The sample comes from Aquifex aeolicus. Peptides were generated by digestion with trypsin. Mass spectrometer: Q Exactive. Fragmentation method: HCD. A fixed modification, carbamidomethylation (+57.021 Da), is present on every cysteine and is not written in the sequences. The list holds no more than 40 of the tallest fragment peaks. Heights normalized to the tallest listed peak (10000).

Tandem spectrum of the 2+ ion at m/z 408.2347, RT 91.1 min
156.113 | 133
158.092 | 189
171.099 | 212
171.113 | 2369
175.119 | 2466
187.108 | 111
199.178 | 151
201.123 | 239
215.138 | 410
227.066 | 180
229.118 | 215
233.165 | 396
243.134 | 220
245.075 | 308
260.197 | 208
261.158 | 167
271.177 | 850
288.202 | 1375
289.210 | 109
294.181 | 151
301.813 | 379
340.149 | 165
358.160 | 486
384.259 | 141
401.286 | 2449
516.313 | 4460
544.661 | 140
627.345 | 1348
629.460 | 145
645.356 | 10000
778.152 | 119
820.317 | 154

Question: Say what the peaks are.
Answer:
175.119  y1
288.202  y2
401.286  y3
516.313  y4
645.356  y5
171.113  b2
158.092  y1-17
271.177  y2-17
384.259  y3-17
627.345  y5-18
201.123  int DI-28
215.138  int LE-28
227.066  int ED-18
229.118  int DI
243.134  int LE
245.075  int ED
340.149  int LED-18
358.160  int LED

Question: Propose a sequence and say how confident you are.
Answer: GLEDIIR (very strong, 99%)

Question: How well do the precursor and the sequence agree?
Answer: Theory gives m/z 408.2347; the error is then 0.0 ppm.